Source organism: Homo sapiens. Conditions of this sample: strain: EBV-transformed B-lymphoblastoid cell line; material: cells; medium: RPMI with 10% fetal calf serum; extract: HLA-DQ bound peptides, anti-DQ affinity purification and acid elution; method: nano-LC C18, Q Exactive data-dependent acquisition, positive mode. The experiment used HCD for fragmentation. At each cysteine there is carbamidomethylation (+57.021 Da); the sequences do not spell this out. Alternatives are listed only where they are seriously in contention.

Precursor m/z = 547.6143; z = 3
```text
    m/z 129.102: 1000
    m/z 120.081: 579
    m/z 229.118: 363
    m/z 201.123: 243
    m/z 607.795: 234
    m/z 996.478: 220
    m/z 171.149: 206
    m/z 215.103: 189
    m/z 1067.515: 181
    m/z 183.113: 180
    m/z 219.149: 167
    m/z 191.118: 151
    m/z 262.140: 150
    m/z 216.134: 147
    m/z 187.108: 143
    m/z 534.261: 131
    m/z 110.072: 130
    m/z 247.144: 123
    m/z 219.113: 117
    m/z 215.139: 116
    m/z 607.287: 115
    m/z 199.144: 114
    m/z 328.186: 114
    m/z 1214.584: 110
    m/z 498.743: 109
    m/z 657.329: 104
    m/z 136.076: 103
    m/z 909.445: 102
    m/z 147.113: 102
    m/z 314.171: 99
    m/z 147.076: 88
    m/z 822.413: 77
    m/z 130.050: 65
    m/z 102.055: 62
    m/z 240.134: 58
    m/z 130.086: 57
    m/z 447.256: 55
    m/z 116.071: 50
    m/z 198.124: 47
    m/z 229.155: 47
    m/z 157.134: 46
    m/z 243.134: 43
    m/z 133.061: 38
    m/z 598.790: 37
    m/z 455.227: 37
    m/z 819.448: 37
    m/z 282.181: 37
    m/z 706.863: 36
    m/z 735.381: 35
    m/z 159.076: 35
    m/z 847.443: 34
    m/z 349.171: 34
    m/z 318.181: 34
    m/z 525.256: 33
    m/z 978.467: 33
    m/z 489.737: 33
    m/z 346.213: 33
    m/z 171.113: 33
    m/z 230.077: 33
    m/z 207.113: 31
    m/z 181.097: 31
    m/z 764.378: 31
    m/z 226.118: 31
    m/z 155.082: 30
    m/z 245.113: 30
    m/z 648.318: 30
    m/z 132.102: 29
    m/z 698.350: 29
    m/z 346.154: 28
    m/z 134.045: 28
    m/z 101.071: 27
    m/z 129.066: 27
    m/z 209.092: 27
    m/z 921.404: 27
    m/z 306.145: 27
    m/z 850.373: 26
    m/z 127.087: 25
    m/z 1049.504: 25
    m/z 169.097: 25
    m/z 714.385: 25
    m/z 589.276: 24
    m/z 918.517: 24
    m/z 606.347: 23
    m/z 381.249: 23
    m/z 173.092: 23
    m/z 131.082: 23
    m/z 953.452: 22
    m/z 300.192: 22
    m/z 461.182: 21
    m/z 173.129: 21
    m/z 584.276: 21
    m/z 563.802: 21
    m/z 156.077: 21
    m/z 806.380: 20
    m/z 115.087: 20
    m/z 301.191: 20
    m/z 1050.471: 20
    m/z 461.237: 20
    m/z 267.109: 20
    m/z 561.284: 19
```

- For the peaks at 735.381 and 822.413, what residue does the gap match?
  Here the gap is 87.032, a match for serine (S) with its residue mass of 87.032.

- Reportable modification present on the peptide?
  Modifications to report: none.

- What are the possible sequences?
  LDVVFASSSKCGKDK (firm)

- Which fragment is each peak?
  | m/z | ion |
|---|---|
| 129.10 | y1-H2O |
| 120.08 | imm(F) |
| 229.12 | b2 |
| 201.12 | a2 |
| 607.80 | y11^2 |
| 996.48 | y9 |
| 171.15 | int VV-CO |
| 215.10 | int DV |
| 1067.52 | y10 |
| 219.15 | int VF-CO |
| 191.12 | int FA-CO |
| 262.14 | y2 |
| 216.13 | int SK |
| 187.11 | y3-NH3^2 |
| 534.26 | y10^2 |
| 247.14 | int VF |
| 219.11 | int FA |
| 607.29 | y5 |
| 199.14 | int VV |
| 328.19 | b3 |
| 1214.58 | y11 |
| 498.74 | y9^2 |
| 657.33 | y12^2 |
| 909.45 | y8 |
| 147.11 | y1 |
| 314.17 | int DVV |
| 822.41 | y7 |
| 130.09 | y1-NH3 |
| 447.26 | y4 |
| 198.12 | int SK-H2O |
| 598.79 | y11-H2O^2 |
| 455.23 | y8^2 |
| 706.86 | y13^2 |
| 735.38 | y6 |
| 159.08 | int AS |
| 318.18 | int VFA |
| 525.26 | y10-H2O^2 |
| 978.47 | y9-H2O |
| 489.74 | y9-H2O^2 |
| 346.21 | int VVF |
| 764.38 | y14^2 |
| 245.11 | y2-NH3 |
| 648.32 | y12-H2O^2 |
| 698.35 | y13-NH3^2 |
| 346.15 | int KCG |
| 306.15 | int FAS |
| 1049.50 | y10-H2O |
| 714.39 | b7-H2O |
| 589.28 | y5-H2O |
| 131.08 | int AS-CO |
| 300.19 | a3 |
| 461.18 | int CGKD |
| 461.24 | int DVVF |

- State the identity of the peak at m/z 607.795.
  At m/z 607.795 the ion is y11^2, which denotes the last 11 residues (FASSSKCGKDK), charge 2+.